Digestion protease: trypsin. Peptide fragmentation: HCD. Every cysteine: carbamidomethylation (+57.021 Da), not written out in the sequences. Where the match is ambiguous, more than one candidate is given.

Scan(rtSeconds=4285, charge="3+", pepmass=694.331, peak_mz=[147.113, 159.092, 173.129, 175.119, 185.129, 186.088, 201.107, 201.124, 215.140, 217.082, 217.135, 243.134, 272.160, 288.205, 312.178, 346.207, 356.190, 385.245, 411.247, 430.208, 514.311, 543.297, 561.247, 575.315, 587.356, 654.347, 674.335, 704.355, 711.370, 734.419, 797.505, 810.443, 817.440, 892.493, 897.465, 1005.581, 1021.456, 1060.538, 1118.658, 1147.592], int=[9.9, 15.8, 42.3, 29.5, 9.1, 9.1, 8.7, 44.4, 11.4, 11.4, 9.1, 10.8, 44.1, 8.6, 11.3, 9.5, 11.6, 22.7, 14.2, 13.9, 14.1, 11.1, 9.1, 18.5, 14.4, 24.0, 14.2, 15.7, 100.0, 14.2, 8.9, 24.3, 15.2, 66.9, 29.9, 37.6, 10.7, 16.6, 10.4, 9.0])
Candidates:
* MPFGQLMSEYSVGGWVHR | 99%
Modified residues: none
Calculated mass: 2079.9659 Da
Bonds covered: 10 of 17
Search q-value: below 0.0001
Order not shown by the fragments: M1-Q5, M7-E9, G14-W15
Annotation:
159.092  imm W
175.119  y1
201.107  a2
312.178  y2
356.190  y6²⁺
411.247  y3
430.208  int PFGQ
543.297  int PFGQL
561.247  b5
654.347  y5
674.335  b6
711.370  y6
810.443  y7
897.465  y8
1021.456  b9
1060.538  y9